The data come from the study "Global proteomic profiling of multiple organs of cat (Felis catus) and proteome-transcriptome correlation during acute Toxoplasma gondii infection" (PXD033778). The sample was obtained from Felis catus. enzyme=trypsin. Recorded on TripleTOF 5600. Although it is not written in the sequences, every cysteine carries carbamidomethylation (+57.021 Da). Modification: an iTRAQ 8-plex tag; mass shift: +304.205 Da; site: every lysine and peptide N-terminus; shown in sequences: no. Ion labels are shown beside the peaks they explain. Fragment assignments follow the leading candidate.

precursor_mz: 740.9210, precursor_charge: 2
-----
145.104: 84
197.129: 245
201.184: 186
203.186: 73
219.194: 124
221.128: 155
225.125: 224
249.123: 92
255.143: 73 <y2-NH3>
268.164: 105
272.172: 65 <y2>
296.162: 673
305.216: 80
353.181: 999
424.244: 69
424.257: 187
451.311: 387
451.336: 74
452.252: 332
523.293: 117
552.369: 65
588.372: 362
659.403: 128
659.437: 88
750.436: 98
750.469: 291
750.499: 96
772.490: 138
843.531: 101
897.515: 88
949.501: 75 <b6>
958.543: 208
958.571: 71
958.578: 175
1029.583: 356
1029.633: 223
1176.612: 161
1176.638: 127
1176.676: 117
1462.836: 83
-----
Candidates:
#1 STEVEVFLPR (low, 60%)